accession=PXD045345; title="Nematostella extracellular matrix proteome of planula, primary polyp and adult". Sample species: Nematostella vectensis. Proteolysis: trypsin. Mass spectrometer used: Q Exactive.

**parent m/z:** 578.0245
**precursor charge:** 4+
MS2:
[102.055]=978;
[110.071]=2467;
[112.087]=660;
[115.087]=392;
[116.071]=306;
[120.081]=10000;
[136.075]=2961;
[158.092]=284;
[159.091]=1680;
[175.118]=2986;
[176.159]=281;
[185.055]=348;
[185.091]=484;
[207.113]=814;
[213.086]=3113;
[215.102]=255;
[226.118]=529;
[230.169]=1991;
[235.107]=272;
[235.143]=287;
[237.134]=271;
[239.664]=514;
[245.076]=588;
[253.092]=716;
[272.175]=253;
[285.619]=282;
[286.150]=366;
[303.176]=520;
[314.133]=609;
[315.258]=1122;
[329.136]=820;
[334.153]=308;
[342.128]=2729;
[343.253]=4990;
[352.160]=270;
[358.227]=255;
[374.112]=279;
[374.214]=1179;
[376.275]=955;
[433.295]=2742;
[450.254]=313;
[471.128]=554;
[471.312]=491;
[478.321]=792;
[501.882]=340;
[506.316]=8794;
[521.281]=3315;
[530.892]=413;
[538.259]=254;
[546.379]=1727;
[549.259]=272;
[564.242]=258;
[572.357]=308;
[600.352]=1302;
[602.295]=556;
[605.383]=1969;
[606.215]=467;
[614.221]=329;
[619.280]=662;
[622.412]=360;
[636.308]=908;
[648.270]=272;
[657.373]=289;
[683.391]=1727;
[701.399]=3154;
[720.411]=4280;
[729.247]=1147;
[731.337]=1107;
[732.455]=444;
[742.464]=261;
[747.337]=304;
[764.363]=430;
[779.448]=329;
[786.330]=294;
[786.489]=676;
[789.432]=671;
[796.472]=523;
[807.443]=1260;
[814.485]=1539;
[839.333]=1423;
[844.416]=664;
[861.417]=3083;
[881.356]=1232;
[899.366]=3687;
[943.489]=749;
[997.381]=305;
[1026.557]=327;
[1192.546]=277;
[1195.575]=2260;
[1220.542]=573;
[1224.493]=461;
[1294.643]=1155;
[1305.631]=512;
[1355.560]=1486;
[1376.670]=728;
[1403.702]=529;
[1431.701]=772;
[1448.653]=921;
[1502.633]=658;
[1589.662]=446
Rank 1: (+229.16)-LYVDSFGGNIDPQDFAQR with a potassium ion in place of a proton (+37.956 Da) (unlocalised)
Match confidence: 90%
Could also be: none found
Species: Nematostella vectensis; Precursor neutral mass: 2308.069 Da
Matched peaks: 120.081 -> immonium F | 506.316 -> b2 | 343.253 -> b1 | 720.411 -> b4 | 521.281 -> y4 | 861.417 -> y7 | 175.118 -> y1 | 136.075 -> immonium Y | 230.169 -> cleaved tag | 605.383 -> b3 | 1355.560 -> y12 | 807.443 -> b5 | 374.214 -> y3 | 315.258 -> a1 | 1448.653 -> b11 | 636.308 -> y5 | 207.113 -> int. SF-CO | 478.321 -> a2 | 789.432 -> b5-H2O | 619.280 -> y5-NH3 | 112.087 -> immonium R-NH3 | 1502.633 -> y13 | 226.118 -> int. PQ | 303.176 -> y2 | 1224.493 -> y10-NH3 | 1589.662 -> y14 | 764.363 -> y6 | 286.150 -> y2-NH3 | 779.448 -> a5 | 997.381 -> y8-NH3 | 747.337 -> y6-NH3 | 786.330 -> y14-H2O^2+ | 158.092 -> y1-NH3 | 235.107 -> int. SF | 564.242 -> y9^2+ | 215.102 -> int. VD